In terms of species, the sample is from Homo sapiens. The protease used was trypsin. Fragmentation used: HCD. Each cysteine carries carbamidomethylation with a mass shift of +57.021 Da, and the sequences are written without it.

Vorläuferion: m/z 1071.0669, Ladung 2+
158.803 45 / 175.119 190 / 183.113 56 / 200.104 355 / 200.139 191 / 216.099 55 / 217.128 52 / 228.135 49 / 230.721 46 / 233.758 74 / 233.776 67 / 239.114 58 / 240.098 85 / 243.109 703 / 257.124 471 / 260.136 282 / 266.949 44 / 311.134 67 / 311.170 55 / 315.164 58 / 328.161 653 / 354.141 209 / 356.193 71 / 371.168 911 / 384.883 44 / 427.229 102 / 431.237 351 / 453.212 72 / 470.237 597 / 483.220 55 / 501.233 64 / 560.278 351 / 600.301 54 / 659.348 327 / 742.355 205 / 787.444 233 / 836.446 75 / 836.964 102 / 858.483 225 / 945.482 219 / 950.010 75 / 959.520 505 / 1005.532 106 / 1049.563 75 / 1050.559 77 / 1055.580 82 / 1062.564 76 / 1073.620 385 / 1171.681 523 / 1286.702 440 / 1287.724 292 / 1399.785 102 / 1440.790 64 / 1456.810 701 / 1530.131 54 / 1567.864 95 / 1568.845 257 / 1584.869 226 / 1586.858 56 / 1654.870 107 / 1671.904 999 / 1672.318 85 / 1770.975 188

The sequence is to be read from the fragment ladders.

From precursor m/z 1071.0669 and charge 2+, the neutral mass comes to 2140.119 Da.

y series read C-terminus first; origin at water plus a proton (19.018):
y1 175.119: +156.101 = R
y ion 431.237: +256.118 = tentatively Q + Q
y ion 560.278: +129.041 = E
y ion 659.348: +99.070 = V
y ion 787.444: +128.096 = K
y ion 858.483: +71.039 = A
y ion 959.520: +101.037 = T
y ion 1171.681: +212.161 = a gap (could be L/I + V, in either order)
y ion 1286.702: +115.021 = D
y ion 1399.785: +113.083 = L/I
y ion 1456.810: +57.025 = G
y ion 1584.869: +128.059 = Q
y ion 1671.904: +87.035 = S
y ion 1770.975: +99.071 = V
The gap from the last y ion to the whole peptide (MH+) is 370.15, which corresponds to an open gap

Series: b; read from: N-terminus; start: a proton (1.007):
b2 243.109: +242.102 = a gap (could be N + Q, in either order)
b3 371.168: +128.059 = Q
b4 470.237: +99.069 = V
b ion 742.355: +272.118 = an open gap

These steps get as far as <242.102>QVSQGLD<212.161>TAKVE<256.118>R, leaving the gaps open. Leu and Ile weigh the same, so both are written L.

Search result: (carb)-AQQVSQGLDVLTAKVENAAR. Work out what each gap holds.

Gap 242.102 -> (carb)-AQ (242.102)
Gap 212.161 -> VL (212.152)
Gap 256.118 -> NAA (256.117)
The peptide's calculated mass is 2140.124 Da.

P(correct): 99%
Peak assignments: 175.119 y1; 200.139 internal-AK; 216.099 internal-SQ; 228.135 internal-QV; 243.109 b2; 257.124 internal-QQ; 315.164 internal-QVS; 354.141 b3-NH3; 356.193 internal-QQV; 371.168 b3; 431.237 y4; 453.212 b4-NH3; 470.237 b4; 560.278 y5; 659.348 y6; 742.355 b7; 787.444 y7; 836.446 y16 2+; 858.483 y8; 950.010 y18 2+; 959.520 y9; 1005.532 y19-NH3 2+; 1055.580 y10-NH3; 1062.564 precursor-NH3 2+; 1171.681 y11; 1286.702 y12; 1399.785 y13; 1456.810 y14; 1584.869 y15; 1654.870 y16-NH3; 1671.904 y16; 1770.975 y17